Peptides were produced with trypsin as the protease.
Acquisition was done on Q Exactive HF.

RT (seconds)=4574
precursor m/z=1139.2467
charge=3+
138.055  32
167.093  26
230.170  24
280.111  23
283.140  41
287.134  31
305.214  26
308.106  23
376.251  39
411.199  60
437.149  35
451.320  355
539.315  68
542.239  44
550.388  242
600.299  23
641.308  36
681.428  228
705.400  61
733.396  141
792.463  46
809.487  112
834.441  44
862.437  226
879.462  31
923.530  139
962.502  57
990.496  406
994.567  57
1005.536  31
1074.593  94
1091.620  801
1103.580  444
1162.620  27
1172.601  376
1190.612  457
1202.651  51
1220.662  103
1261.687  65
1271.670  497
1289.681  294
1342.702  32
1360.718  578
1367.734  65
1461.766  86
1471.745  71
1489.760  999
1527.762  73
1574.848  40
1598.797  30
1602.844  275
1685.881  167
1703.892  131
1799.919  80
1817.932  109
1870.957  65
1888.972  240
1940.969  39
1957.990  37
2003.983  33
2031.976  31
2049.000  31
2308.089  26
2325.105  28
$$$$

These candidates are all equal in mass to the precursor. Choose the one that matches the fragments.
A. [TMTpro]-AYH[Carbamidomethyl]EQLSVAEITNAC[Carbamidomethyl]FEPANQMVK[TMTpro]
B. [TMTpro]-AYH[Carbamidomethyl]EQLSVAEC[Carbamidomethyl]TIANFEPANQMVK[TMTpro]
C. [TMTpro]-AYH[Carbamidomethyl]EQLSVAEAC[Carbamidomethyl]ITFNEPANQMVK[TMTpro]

The answer is A.

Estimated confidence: 90%
Peak annotations: 451.320 (y1 +K[TMTpro]), 550.388 (y2 +V), 681.428 (y3 +M), 809.487 (y4 +Q), 923.530 (y5 +N), 994.567 (y6 +A), 1091.620 (y7 +P), 1220.662 (y8 +E), 1367.734 (y9 +F), 1527.762 (y10 +C[Carbamidomethyl]), 1598.797 (y11 +A), 376.251 (b1 +[TMTpro]-A), 539.315 (b2 +Y), 733.396 (b3 +H[Carbamidomethyl]), 862.437 (b4 +E), 990.496 (b5 +Q), 1103.580 (b6 +L), 1190.612 (b7 +S), 1289.681 (b8 +V), 1360.718 (b9 +A), 1489.760 (b10 +E), 1602.844 (b11 +I), 1703.892 (b12 +T), 1817.932 (b13 +N), 1888.972 (b14 +A), 2049.000 (b15 +C[Carbamidomethyl]), 2325.105 (b17 +FE), 792.463 (y4-17), 1074.593 (y7-17), 1202.651 (y8-18), 1172.601 (b7-18), 1271.670 (b8-18), 1342.702 (b9-18), 1471.745 (b10-18), 1685.881 (b12-18), 1799.919 (b13-18), 1870.957 (b14-18), 2031.976 (b15-17), 2308.089 (b17-17), 705.400 (a3), 834.441 (a4), 962.502 (a5), 1162.620 (a7), 1261.687 (a8), 1461.766 (a10), 1574.848 (a11), 280.111 (internal-C[Carbamidomethyl]F-28), 283.140 (internal-PAN), 287.134 (internal-TNA), 308.106 (internal-C[Carbamidomethyl]F), 411.199 (internal-PANQ), 437.149 (internal-C[Carbamidomethyl]FE), 542.239 (internal-PANQM), 641.308 (internal-PANQMV), 305.214 (cleaved tag)